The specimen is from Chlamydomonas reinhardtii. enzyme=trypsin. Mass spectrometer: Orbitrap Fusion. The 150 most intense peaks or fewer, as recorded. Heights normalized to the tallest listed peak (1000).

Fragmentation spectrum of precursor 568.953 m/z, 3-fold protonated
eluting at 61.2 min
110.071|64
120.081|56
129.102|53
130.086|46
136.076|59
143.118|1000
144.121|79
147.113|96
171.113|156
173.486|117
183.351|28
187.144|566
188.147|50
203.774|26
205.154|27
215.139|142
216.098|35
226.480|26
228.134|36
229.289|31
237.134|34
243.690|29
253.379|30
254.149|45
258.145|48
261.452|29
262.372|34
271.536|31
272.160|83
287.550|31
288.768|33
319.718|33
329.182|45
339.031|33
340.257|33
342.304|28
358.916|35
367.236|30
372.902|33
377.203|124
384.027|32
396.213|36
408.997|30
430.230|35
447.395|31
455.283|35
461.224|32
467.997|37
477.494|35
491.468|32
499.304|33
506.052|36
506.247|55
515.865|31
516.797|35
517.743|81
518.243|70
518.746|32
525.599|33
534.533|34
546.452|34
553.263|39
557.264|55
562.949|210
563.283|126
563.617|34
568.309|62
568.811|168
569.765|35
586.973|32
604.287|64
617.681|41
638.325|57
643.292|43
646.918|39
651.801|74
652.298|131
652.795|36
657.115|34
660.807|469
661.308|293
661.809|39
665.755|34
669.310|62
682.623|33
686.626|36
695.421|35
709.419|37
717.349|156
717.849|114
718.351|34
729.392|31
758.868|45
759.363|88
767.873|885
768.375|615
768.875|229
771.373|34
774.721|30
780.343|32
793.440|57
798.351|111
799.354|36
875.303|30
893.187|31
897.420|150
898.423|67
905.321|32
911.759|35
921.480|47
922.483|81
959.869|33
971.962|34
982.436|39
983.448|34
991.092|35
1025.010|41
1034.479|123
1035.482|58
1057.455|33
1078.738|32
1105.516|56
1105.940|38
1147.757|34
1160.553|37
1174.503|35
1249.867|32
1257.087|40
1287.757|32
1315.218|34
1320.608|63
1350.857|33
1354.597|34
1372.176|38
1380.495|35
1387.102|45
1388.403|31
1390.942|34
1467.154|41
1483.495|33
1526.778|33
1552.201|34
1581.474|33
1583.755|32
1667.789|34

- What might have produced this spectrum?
  GITINTAHVEYETEK - almost certain, 99%

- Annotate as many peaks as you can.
  * 143.12 = a2
* 767.87 = y13^2
* 768.38 = y13^2 13C
* 187.14 = internal IT-28
* 660.81 = y11^2
* 661.31 = y11^2 13C
* 768.88 = y13^2 13C2
* 562.95 = p-18^3
* 171.11 = b2
* 717.35 = y12^2
* 897.42 = y7
* 215.14 = internal IT
* 652.30 = y11-17^2
* 563.28 = p-18^3 13C
* 377.20 = y3
* 1034.48 = y8
* 717.85 = y12^2 13C
* 798.35 = y6
* 147.11 = y1
* 759.36 = y13-17^2
* 272.16 = b3
* 517.74 = y8^2
* 144.12 = a2 13C
* 651.80 = y11-18^2
* 518.24 = y8^2 13C
* 898.42 = y7 13C
* 110.07 = Imm-H
* 1320.61 = y11
* 669.31 = y5
* 136.08 = Imm-Y
* 1035.48 = y8 13C
* 1105.52 = y9
* 506.25 = y4
* 129.10 = y1-18
* 188.15 = internal IT-28 13C
* 258.15 = y2-18
* 130.09 = y1-17
* 329.18 = internal TIN
* 254.15 = b3-18
* 758.87 = y13-18^2
* 553.26 = y9^2
* 661.81 = y11^2 13C2
* 799.35 = y6 13C
* 652.80 = y11-17^2 13C
* 228.13 = internal IN
* 216.10 = internal NT
* 430.23 = internal TINT
* 563.62 = p-18^3 13C2
* 237.13 = internal HV
* 718.35 = y12^2 13C2
* 518.75 = y8^2 13C2
* 780.34 = y6-18
* 367.24 = b4-18

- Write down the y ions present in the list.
  y1, y3, y4, y5, y6, y7, y8, y9, y11, y12 and y13.

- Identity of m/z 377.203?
  m/z 377.203 is labelled y3, which refers to the last 3 residues (TEK), charge 1+.